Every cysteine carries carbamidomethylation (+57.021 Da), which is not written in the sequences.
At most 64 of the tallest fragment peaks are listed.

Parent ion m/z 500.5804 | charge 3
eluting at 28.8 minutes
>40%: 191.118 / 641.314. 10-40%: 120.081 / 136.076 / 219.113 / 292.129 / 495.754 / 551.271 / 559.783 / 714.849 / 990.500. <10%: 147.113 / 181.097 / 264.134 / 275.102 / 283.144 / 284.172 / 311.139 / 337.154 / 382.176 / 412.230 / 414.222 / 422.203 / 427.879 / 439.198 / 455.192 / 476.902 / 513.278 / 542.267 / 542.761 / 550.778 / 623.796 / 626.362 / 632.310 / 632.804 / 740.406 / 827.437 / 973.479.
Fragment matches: {"147.11": "y1 +K", "284.17": "y2 +H", "412.23": "y3 +Q", "513.28": "y4 +T", "626.36": "y5 +L", "740.41": "y6 +N", "827.44": "y7 +S", "414.22": "y7^2", "990.50": "y8 +Y", "495.75": "y8^2", "559.78": "y9^2 +Q", "641.31": "y10^2 +Y", "427.88": "y10^3", "714.85": "y11^2 +F", "476.90": "y11^3", "219.11": "b2 +AF", "382.18": "b3 +Y", "973.48": "y8-NH3", "550.78": "y9-H2O^2", "551.27": "y9-NH3^2", "632.31": "y10-H2O^2", "632.80": "y10-NH3^2", "191.12": "a2", "264.13": "int YQ-CO", "283.14": "int FY-CO", "292.13": "int YQ", "311.14": "int FY", "439.20": "int FYQ", "455.19": "int YQY", "120.08": "imm F", "136.08": "imm Y"}
Candidate peptides:
* AFYQYSNLTQHK, probability 0.99
Error: -0.7 ppm; Share of listed intensity explained: 95%; Measured neutral mass: 1498.719 Da; Order not shown by the fragments: none

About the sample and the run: Sample details: run type: standard. These are HCD spectra. The sample consists of synthetic peptides.